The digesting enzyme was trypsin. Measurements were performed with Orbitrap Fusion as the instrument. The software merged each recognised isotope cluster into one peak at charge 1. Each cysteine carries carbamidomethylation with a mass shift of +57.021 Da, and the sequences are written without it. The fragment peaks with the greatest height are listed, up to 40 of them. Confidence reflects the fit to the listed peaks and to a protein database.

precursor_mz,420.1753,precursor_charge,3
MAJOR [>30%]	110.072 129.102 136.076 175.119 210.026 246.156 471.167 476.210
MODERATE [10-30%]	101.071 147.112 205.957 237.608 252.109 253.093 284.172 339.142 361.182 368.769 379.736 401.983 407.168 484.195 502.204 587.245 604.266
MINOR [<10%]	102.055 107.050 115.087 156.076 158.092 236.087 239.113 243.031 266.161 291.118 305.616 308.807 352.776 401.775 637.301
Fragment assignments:
175.119	y(1)
246.156	y(2)
361.182	y(3)
476.210	y(4)
604.266	y(5)
471.167	b(4)
236.087	b(4)++
158.092	y(1)-NH3
587.245	y(5)-NH3
407.168	b(4)-CH4SO
253.093	internal HD
101.071	Imm-Q
110.072	Imm-H
Assignment: AM(+15.99)HDPSQDDAR, 99%
PTMs: oxidation on M2; Elemental formula: C48H75N17O21S; Monoisotopic mass: 1257.5044 Da; Mass error: -0.3 ppm; Cleavages seen: 6 of 10; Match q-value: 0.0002; Neutral mass: 1257.504 Da